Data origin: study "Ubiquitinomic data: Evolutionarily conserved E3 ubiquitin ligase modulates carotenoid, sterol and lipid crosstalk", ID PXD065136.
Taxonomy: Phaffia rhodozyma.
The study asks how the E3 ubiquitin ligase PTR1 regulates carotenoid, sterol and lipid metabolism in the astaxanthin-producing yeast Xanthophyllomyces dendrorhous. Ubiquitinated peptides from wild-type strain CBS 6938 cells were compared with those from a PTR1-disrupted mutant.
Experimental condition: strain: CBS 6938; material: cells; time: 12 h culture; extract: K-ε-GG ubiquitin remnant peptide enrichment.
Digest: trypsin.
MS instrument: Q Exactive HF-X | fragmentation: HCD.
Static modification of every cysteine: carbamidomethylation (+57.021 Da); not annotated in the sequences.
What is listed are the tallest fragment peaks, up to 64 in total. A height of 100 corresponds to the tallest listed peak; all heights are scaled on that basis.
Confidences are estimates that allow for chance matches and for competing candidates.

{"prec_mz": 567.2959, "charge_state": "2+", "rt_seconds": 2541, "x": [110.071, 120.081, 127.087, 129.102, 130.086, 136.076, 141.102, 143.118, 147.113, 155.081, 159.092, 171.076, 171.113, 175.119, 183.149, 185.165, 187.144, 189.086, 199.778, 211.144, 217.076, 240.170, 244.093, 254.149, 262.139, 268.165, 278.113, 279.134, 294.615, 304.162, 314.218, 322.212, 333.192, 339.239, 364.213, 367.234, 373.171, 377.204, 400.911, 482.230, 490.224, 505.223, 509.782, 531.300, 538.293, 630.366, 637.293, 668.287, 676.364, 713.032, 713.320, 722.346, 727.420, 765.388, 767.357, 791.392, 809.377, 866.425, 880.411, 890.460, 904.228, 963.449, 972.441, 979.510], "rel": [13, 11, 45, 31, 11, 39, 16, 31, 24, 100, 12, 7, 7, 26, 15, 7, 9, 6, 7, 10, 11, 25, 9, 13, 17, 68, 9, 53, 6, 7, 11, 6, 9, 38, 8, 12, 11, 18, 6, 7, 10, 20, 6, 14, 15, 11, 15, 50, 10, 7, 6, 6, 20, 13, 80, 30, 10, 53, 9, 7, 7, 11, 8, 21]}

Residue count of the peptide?
10 amino acid residues.

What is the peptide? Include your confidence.
GPLVVYNEDK
Est. probability: 99%
Alternative assignments: -

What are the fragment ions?
127.087 a2, 129.102 y1-H2O, 130.086 y1-NH3, 136.076 imm Y, 147.113 y1, 155.081 b2, 183.149 PL-CO internal, 211.144 PL internal, 240.170 a3, 244.093 NE internal, 262.139 y2, 268.165 b3, 278.113 YN internal, 339.239 a4, 367.234 b4, 373.171 y3-H2O, 505.223 y4, 668.287 y5, 767.357 y6, 866.425 y7, 979.510 y8

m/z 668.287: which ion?
That's y5 at m/z 668.287, in other words the last 5 residues (YNEDK), charge 1+.